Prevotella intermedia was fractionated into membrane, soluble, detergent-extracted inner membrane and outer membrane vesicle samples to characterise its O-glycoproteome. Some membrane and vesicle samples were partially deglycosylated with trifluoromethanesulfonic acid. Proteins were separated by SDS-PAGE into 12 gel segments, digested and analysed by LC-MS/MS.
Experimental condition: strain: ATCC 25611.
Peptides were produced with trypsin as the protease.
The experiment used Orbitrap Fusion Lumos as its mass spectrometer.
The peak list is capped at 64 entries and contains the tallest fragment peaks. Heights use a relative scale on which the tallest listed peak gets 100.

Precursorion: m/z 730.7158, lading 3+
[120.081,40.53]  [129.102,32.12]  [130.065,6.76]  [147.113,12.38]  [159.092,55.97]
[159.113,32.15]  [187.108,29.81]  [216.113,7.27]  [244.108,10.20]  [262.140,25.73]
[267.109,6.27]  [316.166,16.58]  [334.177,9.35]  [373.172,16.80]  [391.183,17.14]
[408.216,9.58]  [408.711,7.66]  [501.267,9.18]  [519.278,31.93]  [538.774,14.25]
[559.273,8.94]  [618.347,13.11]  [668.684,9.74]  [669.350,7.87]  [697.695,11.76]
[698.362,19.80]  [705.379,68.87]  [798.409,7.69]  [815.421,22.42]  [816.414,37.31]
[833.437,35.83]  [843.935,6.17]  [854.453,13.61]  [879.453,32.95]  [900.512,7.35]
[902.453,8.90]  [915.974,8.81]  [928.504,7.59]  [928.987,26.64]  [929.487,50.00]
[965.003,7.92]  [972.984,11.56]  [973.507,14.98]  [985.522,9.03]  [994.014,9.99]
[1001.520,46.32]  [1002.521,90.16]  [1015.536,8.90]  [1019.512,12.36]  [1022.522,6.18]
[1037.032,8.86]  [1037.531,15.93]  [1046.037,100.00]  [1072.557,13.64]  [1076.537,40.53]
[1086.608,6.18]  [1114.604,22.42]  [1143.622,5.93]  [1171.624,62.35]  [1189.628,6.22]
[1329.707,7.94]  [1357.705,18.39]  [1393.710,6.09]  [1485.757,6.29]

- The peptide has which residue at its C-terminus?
  Lysine [K].

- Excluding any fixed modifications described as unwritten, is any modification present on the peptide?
  Yes. To report: carbamidomethylation on H6.

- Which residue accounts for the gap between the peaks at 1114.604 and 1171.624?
  They sit 57.020 apart, and that matches glycine (G) (residue mass 57.021).

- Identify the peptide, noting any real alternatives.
  - VSFVAH(+57.02)VGFLGWQSVKEDK - fairly confident

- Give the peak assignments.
  120.081 imm F | 129.102 y(1)-18 | 147.113 y(1) | 159.092 imm W | 159.113 a(2) | 187.108 b(2) | 216.113 internal GW-28 | 244.108 internal GW | 262.140 y(2) | 316.166 b(3)-18 | 334.177 b(3) | 373.172 y(3)-18 | 391.183 y(3) | 408.216 y(7)-18^2 | 408.711 y(7)-17^2 | 501.267 b(9)^2 | 519.278 y(4) | 538.774 y(9)^2 | 618.347 y(5) | 668.684 y(17)^3 | 697.695 y(18)^3 | 698.362 b(6) | 705.379 y(6) | 815.421 y(7)-18 | 816.414 y(7)-17 | 833.437 y(7) | 843.935 y(14)^2 | 854.453 b(8) | 879.453 y(15)^2 | 928.987 y(16)^2 | 929.487 y(16)^2 13C | 965.003 b(17)^2 | 994.014 y(17)-17^2 | 1001.520 b(9) | 1002.521 y(17)^2 | 1019.512 y(8) | 1022.522 b(18)^2 | 1037.032 y(18)-18^2 | 1037.531 y(18)-17^2 | 1046.037 y(18)^2 | 1076.537 y(9) | 1086.608 a(10) | 1114.604 b(10) | 1171.624 b(11) | 1189.628 y(10) | 1329.707 a(12) | 1357.705 b(12) | 1393.710 y(12) | 1485.757 b(13)